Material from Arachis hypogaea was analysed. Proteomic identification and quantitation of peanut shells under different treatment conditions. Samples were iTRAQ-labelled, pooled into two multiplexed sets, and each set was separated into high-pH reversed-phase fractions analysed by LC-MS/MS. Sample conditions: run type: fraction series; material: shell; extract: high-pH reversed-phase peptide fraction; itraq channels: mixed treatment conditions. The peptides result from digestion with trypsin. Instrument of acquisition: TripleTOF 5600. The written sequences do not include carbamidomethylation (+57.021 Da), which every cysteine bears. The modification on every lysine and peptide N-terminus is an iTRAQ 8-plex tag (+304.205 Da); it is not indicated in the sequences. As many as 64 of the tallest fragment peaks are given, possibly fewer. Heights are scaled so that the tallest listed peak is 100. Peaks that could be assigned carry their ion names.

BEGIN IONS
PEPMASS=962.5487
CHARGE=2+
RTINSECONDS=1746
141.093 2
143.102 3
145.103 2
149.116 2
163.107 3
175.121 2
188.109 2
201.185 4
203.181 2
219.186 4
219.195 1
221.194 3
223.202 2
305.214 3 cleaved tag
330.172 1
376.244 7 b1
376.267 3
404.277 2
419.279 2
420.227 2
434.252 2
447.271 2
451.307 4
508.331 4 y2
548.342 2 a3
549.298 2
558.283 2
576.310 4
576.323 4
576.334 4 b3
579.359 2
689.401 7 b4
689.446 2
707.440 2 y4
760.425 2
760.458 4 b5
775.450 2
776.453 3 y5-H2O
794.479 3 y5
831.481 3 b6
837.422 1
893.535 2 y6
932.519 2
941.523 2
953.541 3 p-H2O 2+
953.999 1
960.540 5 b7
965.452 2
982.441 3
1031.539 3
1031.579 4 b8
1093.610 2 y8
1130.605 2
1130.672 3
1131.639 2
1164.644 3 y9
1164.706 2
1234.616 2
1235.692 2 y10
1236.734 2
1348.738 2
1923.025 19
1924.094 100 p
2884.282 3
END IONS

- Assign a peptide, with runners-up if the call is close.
  AAELAAEAVSQAGK, probability 0.99

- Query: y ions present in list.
  y2, y4, y5, y6, y8, y9 and y10.

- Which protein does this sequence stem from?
  Agenet domain-containing protein (Ahy_B05g078990, A0A444Z8R7), residues 1485 to 1498; number of other genes with the same peptide: 1.

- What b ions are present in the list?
  b1, b3, b4, b5, b6, b7 and b8.